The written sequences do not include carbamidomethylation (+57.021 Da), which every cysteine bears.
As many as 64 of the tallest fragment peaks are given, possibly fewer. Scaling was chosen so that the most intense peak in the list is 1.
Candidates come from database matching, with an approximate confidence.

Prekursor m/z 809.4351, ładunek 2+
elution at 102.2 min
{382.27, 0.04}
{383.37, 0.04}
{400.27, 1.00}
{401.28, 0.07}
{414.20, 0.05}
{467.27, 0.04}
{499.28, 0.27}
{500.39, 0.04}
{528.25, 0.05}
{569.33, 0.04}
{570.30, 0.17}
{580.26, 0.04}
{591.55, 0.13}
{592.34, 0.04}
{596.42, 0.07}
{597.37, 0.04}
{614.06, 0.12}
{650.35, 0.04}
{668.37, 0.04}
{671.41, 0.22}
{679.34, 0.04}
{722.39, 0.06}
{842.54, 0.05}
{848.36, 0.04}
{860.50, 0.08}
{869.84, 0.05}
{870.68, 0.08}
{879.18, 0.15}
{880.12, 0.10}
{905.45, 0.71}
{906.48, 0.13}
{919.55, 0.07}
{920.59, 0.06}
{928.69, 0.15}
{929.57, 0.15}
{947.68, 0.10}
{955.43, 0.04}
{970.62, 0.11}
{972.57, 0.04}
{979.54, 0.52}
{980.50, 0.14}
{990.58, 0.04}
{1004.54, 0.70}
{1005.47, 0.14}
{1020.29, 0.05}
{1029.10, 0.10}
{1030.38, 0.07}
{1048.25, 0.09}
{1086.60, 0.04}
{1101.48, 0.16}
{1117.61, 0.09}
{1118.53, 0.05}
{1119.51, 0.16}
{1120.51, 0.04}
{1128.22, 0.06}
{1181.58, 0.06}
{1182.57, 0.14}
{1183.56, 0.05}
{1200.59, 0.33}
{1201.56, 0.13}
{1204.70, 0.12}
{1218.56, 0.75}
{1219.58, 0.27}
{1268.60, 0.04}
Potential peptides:
#1 VEGQSIVFSTAVPAGR (firm, 99%)
Modifications: none
Precursor error: +2.1 ppm
Bond coverage: 9 of 15
Source protein: VWFA domain-containing protein (B9G79_15300, A0A1Z3NBI4)
Position in protein: 349-364
Neutral mass: 1616.856 Da
Residues the ladder does not order: V1-Q4, P13-R16
Matched peaks:
{382.27, 0.04} y4-H2O
{383.37, 0.04} ?
{400.27, 1.00} y4
{401.28, 0.07} y4 M+1
{414.20, 0.05} b4
{467.27, 0.04} ?
{499.28, 0.27} y5
{500.39, 0.04} y5 M+1
{528.25, 0.05} ?
{569.33, 0.04} ?
{570.30, 0.17} y6
{580.26, 0.04} ?
{591.55, 0.13} ?
{592.34, 0.04} ?
{596.42, 0.07} b6-H2O
{597.37, 0.04} ?
{614.06, 0.12} ?
{650.35, 0.04} ?
{668.37, 0.04} ?
{671.41, 0.22} y7
{679.34, 0.04} ?
{722.39, 0.06} ?
{842.54, 0.05} b8-H2O
{848.36, 0.04} ?
{860.50, 0.08} b8
{869.84, 0.05} ?
{870.68, 0.08} ?
{879.18, 0.15} ?
{880.12, 0.10} ?
{905.45, 0.71} y9
{906.48, 0.13} y9 M+1
{919.55, 0.07} a9
{920.59, 0.06} ?
{928.69, 0.15} ?
{929.57, 0.15} ?
{947.68, 0.10} ?
{955.43, 0.04} ?
{970.62, 0.11} ?
{972.57, 0.04} ?
{979.54, 0.52} ?
{980.50, 0.14} ?
{990.58, 0.04} ?
{1004.54, 0.70} y10
{1005.47, 0.14} y10 M+1
{1020.29, 0.05} ?
{1029.10, 0.10} ?
{1030.38, 0.07} ?
{1048.25, 0.09} ?
{1086.60, 0.04} ?
{1101.48, 0.16} b11-H2O
{1117.61, 0.09} y11
{1118.53, 0.05} y11 M+1
{1119.51, 0.16} b11
{1120.51, 0.04} b11 M+1
{1128.22, 0.06} ?
{1181.58, 0.06} ?
{1182.57, 0.14} ?
{1183.56, 0.05} ?
{1200.59, 0.33} b12-H2O
{1201.56, 0.13} ?
{1204.70, 0.12} y12
{1218.56, 0.75} b12
{1219.58, 0.27} b12 M+1
{1268.60, 0.04} ?

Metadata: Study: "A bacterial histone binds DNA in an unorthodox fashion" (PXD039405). Experimental condition: organism: Bdellovibrio bacteriovorus; material: cells; extract: sucrose gradient top fraction (soluble cytosolic proteins); method: LTQ Orbitrap Velos, CID, 120 min stepped gradient. Proteolysis was carried out with trypsin. Which fragmentation method? CID. Fragment masses are of low resolution, good to about 0.5 m/z.